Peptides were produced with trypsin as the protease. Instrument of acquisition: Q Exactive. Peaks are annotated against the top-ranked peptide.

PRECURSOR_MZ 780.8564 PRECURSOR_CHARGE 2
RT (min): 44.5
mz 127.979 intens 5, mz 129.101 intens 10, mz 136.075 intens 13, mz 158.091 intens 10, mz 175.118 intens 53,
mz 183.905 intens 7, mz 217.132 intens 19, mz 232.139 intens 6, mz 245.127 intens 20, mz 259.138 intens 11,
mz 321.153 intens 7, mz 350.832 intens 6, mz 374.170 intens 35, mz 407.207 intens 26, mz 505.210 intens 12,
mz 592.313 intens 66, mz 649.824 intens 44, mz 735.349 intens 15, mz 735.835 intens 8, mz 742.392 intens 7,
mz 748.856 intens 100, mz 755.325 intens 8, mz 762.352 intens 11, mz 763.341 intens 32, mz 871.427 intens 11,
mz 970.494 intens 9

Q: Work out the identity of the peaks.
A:
- y1+ +R, 175.12
- y6+, 742.39
- y7+ +E, 871.43
- y8+ +V, 970.49
- y10++ +GR, 592.31
- y11++ +D, 649.82
- y1-NH3+, 158.09
- y2-NH3+, 321.15
- b7-CH4SO+, 755.33
- p-CH4SO++, 748.86
- imm(Y), 136.08

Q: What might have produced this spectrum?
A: M(ox)DDGRVEVFTGYR
Confidence: confident

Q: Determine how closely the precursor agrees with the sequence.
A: The error is -3.6 ppm relative to the theoretical m/z of 780.8592.

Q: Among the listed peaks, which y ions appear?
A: y1, y6, y7, y8, y10 and y11.

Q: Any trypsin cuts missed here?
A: 1 missed, following R5.